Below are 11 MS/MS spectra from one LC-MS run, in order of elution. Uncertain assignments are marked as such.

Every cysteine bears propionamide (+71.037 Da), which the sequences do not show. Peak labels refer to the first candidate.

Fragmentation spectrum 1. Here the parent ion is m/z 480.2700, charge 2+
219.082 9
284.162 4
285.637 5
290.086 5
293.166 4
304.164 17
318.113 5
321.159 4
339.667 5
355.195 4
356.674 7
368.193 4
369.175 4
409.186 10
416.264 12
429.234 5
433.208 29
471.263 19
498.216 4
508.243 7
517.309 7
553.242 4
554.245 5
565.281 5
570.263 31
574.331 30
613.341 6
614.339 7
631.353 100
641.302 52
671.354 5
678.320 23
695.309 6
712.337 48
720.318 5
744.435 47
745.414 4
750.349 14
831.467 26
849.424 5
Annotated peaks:
mz,ion
416.264,y4
517.309,y5 +T
574.331,y6 +G
631.353,y7 +G
744.435,y8 +L
831.467,y9 +S
613.341,y7-H2O
368.193,b4-H2O
369.175,b4-NH3
471.263,precursor-H2O^2
First choice: QSLGGTGALR
ID confidence: 99%
Close rivals: none close
Molecular formula: C39H70N14O14
Calculated mass: 958.5196 Da
Explained intensity: 43%
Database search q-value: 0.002

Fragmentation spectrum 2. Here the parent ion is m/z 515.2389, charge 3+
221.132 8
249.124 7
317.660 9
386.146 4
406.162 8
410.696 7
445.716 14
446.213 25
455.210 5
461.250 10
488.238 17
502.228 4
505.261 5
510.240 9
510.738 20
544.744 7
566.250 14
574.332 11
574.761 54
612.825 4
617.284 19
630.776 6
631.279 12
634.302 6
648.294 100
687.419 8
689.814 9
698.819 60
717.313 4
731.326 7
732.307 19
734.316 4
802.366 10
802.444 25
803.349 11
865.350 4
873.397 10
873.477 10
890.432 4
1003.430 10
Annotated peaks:
mz,ion
505.261,y3 +CRR
634.302,y4 +E
317.660,y4^2
410.696,y6^2 +AN[Deamidated]
446.213,y7^2 +A
510.738,y8^2 +E
574.761,y9^2 +Q
648.294,y10^2 +F
698.819,y11^2 +T
249.124,b2 +FT
488.238,y3-NH3
617.284,y4-NH3
731.326,y5-H2O
732.307,y5-NH3
802.366,y6-H2O
803.349,y6-NH3
873.397,y7-H2O
1003.430,y8-NH3
566.250,y9-NH3^2
689.814,y11-H2O^2
221.132,a2
First choice: FTFQEAAN[Deamidated]ECRR
ID confidence: 85%
Close rivals: FTFQ[Deamidated]EAANECRR (prob. 10%)
The fragments leave the site open.
Molecular formula: C65H98N20O22S
Calculated mass: 1542.6885 Da
Explained intensity: 73%
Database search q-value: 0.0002

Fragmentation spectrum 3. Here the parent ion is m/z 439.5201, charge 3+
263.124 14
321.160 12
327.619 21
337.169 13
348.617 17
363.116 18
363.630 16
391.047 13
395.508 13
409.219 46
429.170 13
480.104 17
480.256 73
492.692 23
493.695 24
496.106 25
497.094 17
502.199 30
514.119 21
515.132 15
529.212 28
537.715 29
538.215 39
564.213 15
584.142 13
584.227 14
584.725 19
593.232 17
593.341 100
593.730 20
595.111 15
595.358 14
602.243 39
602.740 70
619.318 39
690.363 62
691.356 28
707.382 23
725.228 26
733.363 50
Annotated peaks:
mz,ion
409.219,y3 +AYR
480.256,y4 +A
593.341,y5 +L
707.382,y6 +N
502.199,y8^2 +E[Cation:Fe]N
537.715,y9^2 +A
602.243,y10^2 +E
321.160,y2-NH3
690.363,y6-NH3
593.232,y10-H2O^2
593.730,y10-NH3^2
First choice: LEAENNLAAYR and an iron(III) ion in place of three protons (+52.911 Da), position not fixed by the fragments
ID confidence: 90%
Close rivals: none close

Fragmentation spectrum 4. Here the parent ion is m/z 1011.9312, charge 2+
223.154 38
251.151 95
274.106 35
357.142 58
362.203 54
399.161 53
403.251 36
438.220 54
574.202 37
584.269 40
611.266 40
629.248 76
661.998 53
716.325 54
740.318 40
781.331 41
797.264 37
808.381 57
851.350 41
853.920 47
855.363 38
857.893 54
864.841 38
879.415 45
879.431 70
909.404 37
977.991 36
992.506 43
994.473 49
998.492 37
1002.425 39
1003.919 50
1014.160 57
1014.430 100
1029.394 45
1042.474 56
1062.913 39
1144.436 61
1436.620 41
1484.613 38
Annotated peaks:
mz,ion
808.381,y7
879.431,y8 +A
251.151,b2 +HL
611.266,b5 +DAC
1029.394,b9
1144.436,b10 +N[Deamidated]
223.154,a2
First choice: HLDACETMGN[Deamidated]ATAICSDK
ID confidence: 40%
Close rivals: something else (prob. 60%)

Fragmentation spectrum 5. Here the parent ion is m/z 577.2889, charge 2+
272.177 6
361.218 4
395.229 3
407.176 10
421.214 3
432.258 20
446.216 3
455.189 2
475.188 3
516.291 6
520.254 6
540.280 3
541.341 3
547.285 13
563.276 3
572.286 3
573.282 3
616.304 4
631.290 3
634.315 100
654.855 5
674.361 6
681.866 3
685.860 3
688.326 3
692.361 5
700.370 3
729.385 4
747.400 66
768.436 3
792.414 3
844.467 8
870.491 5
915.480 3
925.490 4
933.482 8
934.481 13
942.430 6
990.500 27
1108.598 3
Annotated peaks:
mz,ion
361.218,y3 +SVR
432.258,y4 +A
547.285,y5 +D
634.315,y6 +S
747.400,y7 +L
933.482,y8 +W
990.500,y9 +G
407.176,b3 +YGW
520.254,b4 +L
616.304,y6-H2O
729.385,y7-H2O
915.480,y8-H2O
First choice: YGWLSDASVR
ID confidence: 99%
Close rivals: none close
Molecular formula: C52H76N14O16
Calculated mass: 1152.5564 Da
Explained intensity: 70%
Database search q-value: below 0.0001

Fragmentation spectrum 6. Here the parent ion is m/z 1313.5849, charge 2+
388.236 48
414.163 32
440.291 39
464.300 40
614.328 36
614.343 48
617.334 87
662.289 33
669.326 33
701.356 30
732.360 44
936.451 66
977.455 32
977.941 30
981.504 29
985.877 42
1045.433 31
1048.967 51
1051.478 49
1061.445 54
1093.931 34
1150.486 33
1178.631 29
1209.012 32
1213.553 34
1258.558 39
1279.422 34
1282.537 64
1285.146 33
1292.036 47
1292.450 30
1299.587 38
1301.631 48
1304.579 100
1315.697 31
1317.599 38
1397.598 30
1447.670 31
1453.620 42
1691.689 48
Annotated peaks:
mz,ion
388.236,y4
617.334,y7 +GAT
732.360,y8 +D
936.451,y10 +GF
1051.478,y11 +D
1453.620,y15
1093.931,y21^2
1150.486,y22^2 +I
440.291,b4
614.328,b5 +C
701.356,b6 +S
1317.599,b12
1213.553,b11-NH3
1299.587,b12-H2O
1304.579,precursor-H2O^2
First choice: VLNICSDDELGSEEDGFDGATAAAR
ID confidence: 90%
Close rivals: none close
Molecular formula: C107H168N30O45S
Calculated mass: 2625.1501 Da
Explained intensity: 43%
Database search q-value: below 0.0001

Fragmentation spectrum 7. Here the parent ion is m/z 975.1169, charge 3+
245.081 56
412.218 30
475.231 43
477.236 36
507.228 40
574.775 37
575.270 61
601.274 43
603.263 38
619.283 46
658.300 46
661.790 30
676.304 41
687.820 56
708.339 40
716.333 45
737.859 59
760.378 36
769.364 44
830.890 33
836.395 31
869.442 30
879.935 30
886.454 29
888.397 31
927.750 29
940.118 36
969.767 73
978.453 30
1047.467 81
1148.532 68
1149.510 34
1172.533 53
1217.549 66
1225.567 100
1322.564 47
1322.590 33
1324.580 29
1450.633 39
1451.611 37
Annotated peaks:
mz,ion
507.228,y4
760.378,y7 +AS[Dehydrated]L
1047.467,y10 +GTE
1148.532,y11 +T
574.775,y11^2
1322.564,y12 +C
661.790,y12^2
1450.633,y13 +Q
475.231,b5
619.283,b7 +GS
676.304,b8 +G
886.454,b10 +PI
888.397,y16-H2O^2
601.274,b7-H2O
658.300,b8-H2O
First choice: AAFGQGSGPIMLDEVQCTGTEAS[Dehydrated]LADCK
ID confidence: 35%
Close rivals: something else (prob. 65%)

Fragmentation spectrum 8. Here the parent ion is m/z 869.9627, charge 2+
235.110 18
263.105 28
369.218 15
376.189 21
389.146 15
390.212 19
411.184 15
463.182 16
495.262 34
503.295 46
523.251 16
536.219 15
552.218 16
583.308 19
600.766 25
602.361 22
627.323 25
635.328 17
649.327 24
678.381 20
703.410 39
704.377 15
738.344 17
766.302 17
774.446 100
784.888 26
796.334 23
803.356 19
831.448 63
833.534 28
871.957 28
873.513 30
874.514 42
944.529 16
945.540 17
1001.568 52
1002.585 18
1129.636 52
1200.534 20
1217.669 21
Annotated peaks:
mz,ion
390.212,y3 +QSR
503.295,y4 +I
602.361,y5 +V
703.410,y6 +T
774.446,y7 +A
873.513,y8 +V
1001.568,y9 +Q
1129.636,y10 +Q
263.105,b2 +FD
376.189,b3 +I
523.251,b4 +F
738.344,b6 +SQ
235.110,a2
495.262,a4
First choice: FDIFSQQVATVIQSR
ID confidence: 99%
Close rivals: none close
Molecular formula: C78H123N21O24
Calculated mass: 1737.9050 Da
Explained intensity: 46%
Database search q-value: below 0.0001

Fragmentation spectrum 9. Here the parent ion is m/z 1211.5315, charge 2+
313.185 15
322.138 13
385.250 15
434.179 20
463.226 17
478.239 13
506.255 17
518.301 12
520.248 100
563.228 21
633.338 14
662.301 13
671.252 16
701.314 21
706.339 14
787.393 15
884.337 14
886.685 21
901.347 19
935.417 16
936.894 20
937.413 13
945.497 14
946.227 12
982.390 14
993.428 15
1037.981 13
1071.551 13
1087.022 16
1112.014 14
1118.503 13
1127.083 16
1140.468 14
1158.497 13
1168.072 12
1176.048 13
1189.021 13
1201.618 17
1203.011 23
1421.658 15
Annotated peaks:
mz,ion
463.226,y4
520.248,y5 +G
633.338,y6 +I
1421.658,y12
671.252,b5
901.347,b7 +TE
982.390,b8-H2O
322.138,a3
First choice: EGYCFTEVLQNMCQIGSSNR isolated at M+1
ID confidence: 40%
Close rivals: EGYCFTEVLQN[Deamidated]MCQIGSSNR (prob. 10%); something else (prob. 50%)
A deamidated peptide is hard to tell from a heavier isotope of the unmodified one.

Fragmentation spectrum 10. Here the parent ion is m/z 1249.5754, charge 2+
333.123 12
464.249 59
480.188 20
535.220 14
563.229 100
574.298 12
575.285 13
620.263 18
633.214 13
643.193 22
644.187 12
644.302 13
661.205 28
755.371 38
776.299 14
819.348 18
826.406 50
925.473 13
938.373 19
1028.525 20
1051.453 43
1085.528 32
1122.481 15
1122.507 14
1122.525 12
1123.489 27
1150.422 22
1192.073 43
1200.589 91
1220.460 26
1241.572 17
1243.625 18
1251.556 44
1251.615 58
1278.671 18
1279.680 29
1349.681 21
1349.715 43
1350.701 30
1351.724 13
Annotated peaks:
mz,ion
464.249,y4
755.371,y6 +YQ
826.406,y7 +A
1278.671,y11
1349.715,y12 +A
1085.528,y19^2
661.205,b5
1220.460,b10
575.285,y5-NH3
563.229,b5-H3PO4
643.193,b5-H2O
938.373,b8-H3PO4
1051.453,b9-H3PO4
1122.481,b10-H3PO4
633.214,a5
1200.589,precursor-H3PO4^2
333.123,internal-CGT
480.188,internal-FCGT
First choice: T[Phospho]FCGTPDYIAPEIIAYQPYGK
ID confidence: 60%
Close rivals: TFCGT[Phospho]PDYIAPEIIAYQPYGK (prob. 30%)
The fragments leave the site open.

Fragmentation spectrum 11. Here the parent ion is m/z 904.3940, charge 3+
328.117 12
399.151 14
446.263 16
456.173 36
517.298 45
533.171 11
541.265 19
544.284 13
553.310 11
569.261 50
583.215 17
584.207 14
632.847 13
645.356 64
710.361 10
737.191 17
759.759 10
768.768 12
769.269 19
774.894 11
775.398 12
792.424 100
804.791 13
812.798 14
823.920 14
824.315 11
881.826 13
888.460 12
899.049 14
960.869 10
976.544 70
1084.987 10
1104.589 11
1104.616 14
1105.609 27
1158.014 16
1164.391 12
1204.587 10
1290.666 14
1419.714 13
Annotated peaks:
mz,ion
446.263,y4
517.298,y5 +A
645.356,y6 +Q
792.424,y7 +F
976.544,y9 +AL
1104.616,y10 +Q
1290.666,y12 +DA
823.920,y15^2 +VEQ
328.117,b3 +DPD
399.151,b4 +A
456.173,b5 +G
569.261,b6 +I
737.191,b7 +D[Cation:Fe]
1164.391,b11
775.398,y7-NH3
544.284,y10-NH3^2
541.265,a6
First choice: DPDAGIDEAQVEQDAQALFQAGELK and an iron(III) ion in place of three protons (+52.911 Da), position not fixed by the fragments
ID confidence: 90%
Close rivals: none close

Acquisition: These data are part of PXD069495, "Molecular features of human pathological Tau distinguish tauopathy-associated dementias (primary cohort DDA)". The sample derives from Homo sapiens. Pathological Tau was isolated from post-mortem brains of people with different tauopathies (Alzheimer disease, familial AD, chronic traumatic encephalopathy, corticobasal degeneration, Pick's disease, progressive supranuclear palsy, dementia with Lewy bodies) and healthy controls to map disease-specific post-translational modifications. This subset holds data-dependent acquisition runs of sarkosyl-insoluble Tau fractions from Alzheimer disease and chronic traumatic encephalopathy cases. Experimental condition: material: cerebral cortex; clinical group: Alzheimer disease; extract: sarkosyl-insoluble fraction. Proteins were subjected to digestion with trypsin. Note that the instrument was timsTOF Pro.